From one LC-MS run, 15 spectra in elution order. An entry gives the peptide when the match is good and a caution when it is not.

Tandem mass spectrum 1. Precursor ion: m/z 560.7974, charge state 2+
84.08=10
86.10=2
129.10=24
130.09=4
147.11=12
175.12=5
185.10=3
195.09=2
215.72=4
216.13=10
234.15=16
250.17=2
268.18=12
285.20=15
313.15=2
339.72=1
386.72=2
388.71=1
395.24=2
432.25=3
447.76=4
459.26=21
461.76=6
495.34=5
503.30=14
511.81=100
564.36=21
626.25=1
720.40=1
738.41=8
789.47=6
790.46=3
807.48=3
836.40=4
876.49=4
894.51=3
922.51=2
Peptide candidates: unassigned

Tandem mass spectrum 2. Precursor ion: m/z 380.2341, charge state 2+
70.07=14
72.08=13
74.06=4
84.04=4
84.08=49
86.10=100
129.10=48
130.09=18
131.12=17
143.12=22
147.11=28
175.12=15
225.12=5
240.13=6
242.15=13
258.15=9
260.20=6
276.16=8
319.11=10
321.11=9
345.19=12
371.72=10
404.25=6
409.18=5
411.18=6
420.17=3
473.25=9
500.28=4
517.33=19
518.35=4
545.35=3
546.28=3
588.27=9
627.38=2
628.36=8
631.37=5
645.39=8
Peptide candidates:
1. ELISGLK | 35%
2. EILSGIK | 35%
Peaks accounted for (first sequence): 147.11: y1, 260.20: y2, 404.25: y4, 517.33: y5, 500.28: b5, 129.10: y1-H2O, 130.09: y1-NH3, 225.12: b2-H2O, 371.72: p-NH3 2+, 84.04: immonium E-H2O, 84.08: immonium K-NH3, 86.10: immonium L/I

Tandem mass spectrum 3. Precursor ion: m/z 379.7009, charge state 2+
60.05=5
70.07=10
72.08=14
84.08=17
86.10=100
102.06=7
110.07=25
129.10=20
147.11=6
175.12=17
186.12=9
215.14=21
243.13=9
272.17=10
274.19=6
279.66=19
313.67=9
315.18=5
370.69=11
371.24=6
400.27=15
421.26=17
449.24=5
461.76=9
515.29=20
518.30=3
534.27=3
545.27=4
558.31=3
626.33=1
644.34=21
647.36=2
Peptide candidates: unidentified

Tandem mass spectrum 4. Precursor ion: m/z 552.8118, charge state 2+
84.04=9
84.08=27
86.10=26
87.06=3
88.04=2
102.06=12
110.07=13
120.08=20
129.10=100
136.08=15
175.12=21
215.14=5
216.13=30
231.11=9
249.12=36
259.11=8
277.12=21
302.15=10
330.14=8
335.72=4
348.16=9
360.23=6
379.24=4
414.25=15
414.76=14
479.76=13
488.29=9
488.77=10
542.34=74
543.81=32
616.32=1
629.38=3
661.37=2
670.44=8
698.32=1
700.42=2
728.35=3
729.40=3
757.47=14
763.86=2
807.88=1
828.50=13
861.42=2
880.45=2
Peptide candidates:
1. EFANLIRNK | 65%
Peaks accounted for: 757.47: y6, 379.24: y6 2+, 828.50: y7, 414.76: y7 2+, 488.29: y8 2+, 277.12: b2, 348.16: b3, 479.76: b8 2+, 129.10: y1-H2O, 259.11: b2-H2O, 330.14: b3-H2O, 102.06: a1, 249.12: a2, 543.81: p-H2O 2+, 84.04: immonium E-H2O, 84.08: immonium K-NH3, 86.10: immonium L/I, 87.06: immonium N, 120.08: immonium F

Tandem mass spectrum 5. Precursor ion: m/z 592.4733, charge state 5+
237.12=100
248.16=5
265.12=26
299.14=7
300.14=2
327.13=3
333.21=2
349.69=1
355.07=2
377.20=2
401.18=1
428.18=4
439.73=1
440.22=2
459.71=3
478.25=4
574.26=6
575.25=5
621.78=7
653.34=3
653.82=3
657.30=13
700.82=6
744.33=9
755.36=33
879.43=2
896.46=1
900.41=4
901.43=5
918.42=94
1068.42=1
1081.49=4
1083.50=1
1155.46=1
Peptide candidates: unassigned

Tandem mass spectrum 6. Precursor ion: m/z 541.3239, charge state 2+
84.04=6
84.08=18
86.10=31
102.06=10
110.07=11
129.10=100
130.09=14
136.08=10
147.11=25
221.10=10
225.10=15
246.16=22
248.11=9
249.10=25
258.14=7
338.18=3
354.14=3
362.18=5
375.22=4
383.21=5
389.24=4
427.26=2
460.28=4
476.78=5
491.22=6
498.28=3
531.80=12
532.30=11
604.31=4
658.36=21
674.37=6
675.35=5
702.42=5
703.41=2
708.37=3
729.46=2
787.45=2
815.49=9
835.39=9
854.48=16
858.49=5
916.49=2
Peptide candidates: not identified

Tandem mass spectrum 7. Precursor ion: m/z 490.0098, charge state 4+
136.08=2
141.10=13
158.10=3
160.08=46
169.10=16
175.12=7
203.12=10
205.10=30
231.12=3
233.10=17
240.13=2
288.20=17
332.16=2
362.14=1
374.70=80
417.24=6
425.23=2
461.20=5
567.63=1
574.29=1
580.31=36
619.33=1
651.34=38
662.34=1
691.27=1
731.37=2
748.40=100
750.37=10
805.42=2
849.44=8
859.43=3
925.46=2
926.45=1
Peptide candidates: unknown

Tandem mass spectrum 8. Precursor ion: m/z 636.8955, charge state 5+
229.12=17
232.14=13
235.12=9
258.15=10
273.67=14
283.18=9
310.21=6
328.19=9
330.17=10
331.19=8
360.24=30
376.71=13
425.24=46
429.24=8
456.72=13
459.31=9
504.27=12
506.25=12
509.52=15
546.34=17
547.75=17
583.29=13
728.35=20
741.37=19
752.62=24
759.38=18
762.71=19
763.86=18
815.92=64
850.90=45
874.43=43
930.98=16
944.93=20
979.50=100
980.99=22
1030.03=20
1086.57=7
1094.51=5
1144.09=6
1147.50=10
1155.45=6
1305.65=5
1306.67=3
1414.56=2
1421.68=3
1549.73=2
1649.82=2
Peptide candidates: unassigned

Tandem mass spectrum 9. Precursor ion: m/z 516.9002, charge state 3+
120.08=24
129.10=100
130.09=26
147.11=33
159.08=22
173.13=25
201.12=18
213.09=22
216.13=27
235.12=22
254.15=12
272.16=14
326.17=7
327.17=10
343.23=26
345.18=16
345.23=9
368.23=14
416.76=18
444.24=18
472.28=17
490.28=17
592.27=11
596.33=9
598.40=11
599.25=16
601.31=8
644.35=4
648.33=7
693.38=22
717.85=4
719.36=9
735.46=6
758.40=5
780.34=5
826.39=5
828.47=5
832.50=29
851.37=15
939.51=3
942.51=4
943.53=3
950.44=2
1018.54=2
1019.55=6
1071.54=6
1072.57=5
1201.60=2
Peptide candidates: unassigned

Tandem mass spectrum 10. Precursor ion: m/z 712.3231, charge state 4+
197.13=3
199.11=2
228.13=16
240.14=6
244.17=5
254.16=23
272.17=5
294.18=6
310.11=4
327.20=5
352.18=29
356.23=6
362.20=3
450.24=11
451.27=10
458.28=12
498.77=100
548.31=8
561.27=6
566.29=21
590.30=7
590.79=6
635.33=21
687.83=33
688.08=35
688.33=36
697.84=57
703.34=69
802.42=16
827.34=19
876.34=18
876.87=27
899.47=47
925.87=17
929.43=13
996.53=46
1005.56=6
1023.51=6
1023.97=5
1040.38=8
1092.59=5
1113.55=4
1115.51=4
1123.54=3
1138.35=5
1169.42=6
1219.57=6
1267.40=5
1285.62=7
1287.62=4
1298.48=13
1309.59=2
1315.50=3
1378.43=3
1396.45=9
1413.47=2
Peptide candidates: unidentified

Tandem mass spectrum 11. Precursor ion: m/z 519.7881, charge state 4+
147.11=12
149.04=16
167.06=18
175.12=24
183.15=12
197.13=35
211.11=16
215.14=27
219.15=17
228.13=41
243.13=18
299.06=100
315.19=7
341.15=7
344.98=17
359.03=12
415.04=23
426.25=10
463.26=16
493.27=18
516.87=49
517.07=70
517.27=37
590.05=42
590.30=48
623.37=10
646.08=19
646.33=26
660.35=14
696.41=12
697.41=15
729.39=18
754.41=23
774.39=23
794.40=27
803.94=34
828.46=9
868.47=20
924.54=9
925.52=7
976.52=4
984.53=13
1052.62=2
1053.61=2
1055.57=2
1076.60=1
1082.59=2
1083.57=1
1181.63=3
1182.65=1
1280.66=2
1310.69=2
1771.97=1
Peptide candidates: none found

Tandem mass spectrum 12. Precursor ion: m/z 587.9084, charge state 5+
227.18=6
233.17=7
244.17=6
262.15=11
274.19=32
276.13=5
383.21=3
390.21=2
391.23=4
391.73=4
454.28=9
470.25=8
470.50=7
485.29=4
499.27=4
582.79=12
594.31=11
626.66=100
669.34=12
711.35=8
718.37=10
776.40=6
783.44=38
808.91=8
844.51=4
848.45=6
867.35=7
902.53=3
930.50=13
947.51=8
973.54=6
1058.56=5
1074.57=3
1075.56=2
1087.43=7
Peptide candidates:
1. RPSLLSEFQPGSERSQELHLRPESR | 90%
Peaks accounted for: 262.15: y2, 594.31: y15 3+, 626.66: y16 3+, 669.34: y17 3+, 718.37: y18 3+, 454.28: b4, 783.44: b7, 930.50: b8, 1058.56: b9, 383.21: b7-H2O 2+, 227.18: int. LL, 276.13: int. FQ

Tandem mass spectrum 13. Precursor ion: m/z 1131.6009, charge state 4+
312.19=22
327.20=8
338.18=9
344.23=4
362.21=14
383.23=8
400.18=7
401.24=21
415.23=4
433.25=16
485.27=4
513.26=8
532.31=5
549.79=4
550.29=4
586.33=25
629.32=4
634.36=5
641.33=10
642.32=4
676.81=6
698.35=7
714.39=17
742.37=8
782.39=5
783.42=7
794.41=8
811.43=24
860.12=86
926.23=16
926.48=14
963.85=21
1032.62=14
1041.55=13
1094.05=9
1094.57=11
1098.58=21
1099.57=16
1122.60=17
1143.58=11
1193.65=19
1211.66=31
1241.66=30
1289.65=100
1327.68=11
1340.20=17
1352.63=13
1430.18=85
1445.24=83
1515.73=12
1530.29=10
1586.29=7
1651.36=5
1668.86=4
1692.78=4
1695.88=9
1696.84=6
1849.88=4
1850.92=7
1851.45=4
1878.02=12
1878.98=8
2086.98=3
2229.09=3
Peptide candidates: none found

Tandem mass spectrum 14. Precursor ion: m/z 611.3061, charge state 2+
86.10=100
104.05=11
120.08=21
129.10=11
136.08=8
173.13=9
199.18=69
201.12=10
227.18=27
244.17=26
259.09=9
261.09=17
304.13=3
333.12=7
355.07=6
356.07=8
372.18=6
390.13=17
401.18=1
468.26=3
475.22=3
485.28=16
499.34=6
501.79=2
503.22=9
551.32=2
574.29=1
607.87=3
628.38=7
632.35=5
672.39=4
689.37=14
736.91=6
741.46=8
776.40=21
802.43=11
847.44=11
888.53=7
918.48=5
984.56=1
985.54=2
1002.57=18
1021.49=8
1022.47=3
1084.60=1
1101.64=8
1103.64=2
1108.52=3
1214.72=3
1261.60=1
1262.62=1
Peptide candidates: no confident match
Some peaks fit a peptide that may have been co-isolated: LLMEELVNFIERVPK (3+, m/z 610.68): 227.18: b2, 244.17: y2, 499.34: y4, 628.38: y5, 741.46: y6, 888.53: y7, 1002.57: y8, 1101.64: y9, 1214.72: y10

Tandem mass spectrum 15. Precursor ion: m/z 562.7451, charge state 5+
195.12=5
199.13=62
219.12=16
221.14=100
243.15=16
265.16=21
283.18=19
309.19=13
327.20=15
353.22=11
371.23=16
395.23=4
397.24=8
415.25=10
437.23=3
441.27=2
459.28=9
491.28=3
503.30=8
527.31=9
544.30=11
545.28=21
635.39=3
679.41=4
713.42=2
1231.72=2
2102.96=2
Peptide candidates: no peptide assigned

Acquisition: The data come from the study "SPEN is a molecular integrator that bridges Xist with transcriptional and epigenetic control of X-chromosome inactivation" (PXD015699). Organism of origin: Mus musculus. Sample conditions: material: nuclear extract; extract: GFP-trap immunoprecipitate. The proteins underwent trypsin digestion. Acquisition: HCD on Q Exactive HF-X.